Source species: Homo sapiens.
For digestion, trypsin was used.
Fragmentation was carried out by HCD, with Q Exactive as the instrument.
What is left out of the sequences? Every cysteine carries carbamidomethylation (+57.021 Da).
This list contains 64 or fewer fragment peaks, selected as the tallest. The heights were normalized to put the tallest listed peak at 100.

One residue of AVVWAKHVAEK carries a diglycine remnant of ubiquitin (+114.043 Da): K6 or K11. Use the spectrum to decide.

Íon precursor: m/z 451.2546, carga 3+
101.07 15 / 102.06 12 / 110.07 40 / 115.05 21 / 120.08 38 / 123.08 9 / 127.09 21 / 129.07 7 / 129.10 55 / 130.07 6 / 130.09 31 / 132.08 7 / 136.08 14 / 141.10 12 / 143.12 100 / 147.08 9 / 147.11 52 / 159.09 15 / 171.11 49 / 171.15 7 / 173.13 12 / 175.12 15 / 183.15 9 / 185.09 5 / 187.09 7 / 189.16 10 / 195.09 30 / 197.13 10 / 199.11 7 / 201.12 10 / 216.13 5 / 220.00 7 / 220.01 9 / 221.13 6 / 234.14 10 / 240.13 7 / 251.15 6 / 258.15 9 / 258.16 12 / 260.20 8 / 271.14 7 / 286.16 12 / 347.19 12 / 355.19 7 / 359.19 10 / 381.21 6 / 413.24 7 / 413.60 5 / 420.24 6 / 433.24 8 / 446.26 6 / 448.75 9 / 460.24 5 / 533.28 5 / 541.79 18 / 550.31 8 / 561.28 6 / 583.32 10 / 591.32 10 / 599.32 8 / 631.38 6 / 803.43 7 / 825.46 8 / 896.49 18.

ion(s): y1 at 147.11, y3 at 347.19 and y5 at 583.32 | fits: K6 | does not fit: K11. The site is K6, that is, AVVWAK[+114.0429]HVAEK.

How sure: very high, 99%
Ion assignments:
102.06	immonium E
110.07	immonium H
129.10	y1-H2O
130.09	y1-NH3
143.12	a2
147.11	y1
159.09	immonium W
171.11	b2
258.15	y2-H2O
258.16	int VW-CO
286.16	int VW
347.19	y3
413.24	y6 2+
446.26	y4
448.75	y7 2+
533.28	y8-NH3 2+
541.79	y8 2+
550.31	int AK[+114.0429]HV
583.32	y5
591.32	y9 2+
825.46	y6
896.49	y7